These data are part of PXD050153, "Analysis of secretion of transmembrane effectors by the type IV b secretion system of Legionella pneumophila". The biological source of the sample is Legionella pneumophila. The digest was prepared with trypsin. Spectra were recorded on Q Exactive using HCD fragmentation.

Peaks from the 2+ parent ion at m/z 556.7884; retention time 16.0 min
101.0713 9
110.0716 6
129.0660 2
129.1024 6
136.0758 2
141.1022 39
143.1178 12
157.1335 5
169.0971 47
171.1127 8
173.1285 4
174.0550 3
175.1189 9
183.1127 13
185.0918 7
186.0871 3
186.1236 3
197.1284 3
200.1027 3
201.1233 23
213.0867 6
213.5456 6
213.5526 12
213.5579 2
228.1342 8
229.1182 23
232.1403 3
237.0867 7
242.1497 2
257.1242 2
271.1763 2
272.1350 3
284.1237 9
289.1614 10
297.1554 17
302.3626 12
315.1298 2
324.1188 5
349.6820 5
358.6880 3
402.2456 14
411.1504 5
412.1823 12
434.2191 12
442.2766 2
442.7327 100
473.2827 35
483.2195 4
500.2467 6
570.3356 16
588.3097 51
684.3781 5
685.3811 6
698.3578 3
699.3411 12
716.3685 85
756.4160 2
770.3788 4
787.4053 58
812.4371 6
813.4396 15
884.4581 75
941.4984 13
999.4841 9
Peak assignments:
- y1 +R, 175.12
- y2 +N, 289.16
- y3 +I, 402.25
- y4 +A, 473.28
- y5 +D, 588.31
- y6 +Q, 716.37
- y6²⁺, 358.69
- y7 +A, 787.41
- y8 +P, 884.46
- y8²⁺, 442.73
- y9 +D, 999.48
- y9²⁺, 500.25
- b2 +ID, 229.12
- y2-NH3, 272.14
- y6-H2O, 698.36
- y6-NH3, 699.34
- y6-H2O²⁺, 349.68
- y7-NH3, 770.38
- y8-NH3²⁺, 434.22
- a2, 201.12
- internal-PA-CO, 141.10
- internal-PA, 169.10
- internal-DP-CO, 185.09
- internal-AQ, 200.10
- internal-DP, 213.09
- internal-IN, 228.13
- internal-DPA, 284.12
- internal-PAQ, 297.16
- internal-AQD, 315.13
- internal-DPAQ, 412.18
- internal-PAQDA, 483.22
- immonium Q, 101.07
Candidate peptides:
1. IDPAQDAINR (confident)
Modified residues: none | Monoisotopic mass: 1111.5622 Da | Matched intensity: 79% | Cleavages seen: 9 of 9 | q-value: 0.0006 | Species: Legionella pneumophila | Precursor neutral mass: 1111.562 Da